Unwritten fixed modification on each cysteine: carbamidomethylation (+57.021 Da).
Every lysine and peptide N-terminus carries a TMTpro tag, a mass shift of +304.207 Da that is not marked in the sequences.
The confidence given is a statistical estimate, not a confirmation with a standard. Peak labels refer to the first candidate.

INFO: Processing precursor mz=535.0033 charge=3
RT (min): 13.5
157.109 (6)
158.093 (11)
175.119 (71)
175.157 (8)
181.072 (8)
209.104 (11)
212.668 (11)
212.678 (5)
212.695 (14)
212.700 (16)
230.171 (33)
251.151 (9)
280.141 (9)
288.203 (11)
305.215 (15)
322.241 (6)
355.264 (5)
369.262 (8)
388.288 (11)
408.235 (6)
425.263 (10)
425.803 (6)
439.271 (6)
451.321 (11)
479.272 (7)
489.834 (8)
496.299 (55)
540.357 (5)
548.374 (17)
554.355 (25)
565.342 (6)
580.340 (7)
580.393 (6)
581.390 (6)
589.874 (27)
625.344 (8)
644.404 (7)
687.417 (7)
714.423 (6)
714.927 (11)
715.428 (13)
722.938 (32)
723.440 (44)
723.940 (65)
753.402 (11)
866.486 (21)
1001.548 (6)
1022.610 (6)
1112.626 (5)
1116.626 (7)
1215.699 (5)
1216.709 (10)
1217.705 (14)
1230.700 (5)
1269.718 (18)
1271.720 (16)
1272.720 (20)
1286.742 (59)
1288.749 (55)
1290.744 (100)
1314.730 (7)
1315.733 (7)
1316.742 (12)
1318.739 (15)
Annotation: 175.119 y1 +R, 288.203 y2 +L, 425.263 y3 +H, 496.299 y4 +A, 625.344 y5 +E, 753.402 y6 +Q, 866.486 y7 +L, 369.262 b1^2 +K, 425.803 b2^2 +L, 489.834 b3^2 +Q, 554.355 b4^2 +E, 589.874 b5^2 +A, 157.109 y1-H2O, 158.093 y1-NH3, 408.235 y3-NH3, 479.272 y4-NH3, 305.215 tag ion
Rank 1: KLQEAHLR
Est. probability: 99%
Modifications: only the fixed ones | Precursor mass error: +1.1 ppm | Source protein: Sodium-dependent proline transporter (Slc6a7, P28573) | Stretches of unproven order: none

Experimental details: Organism of origin: Rattus norvegicus. Recorded for this sample: material: whole brain. Proteins were subjected to digestion with trypsin. The instrument was Orbitrap Fusion, and the fragmentation method was HCD.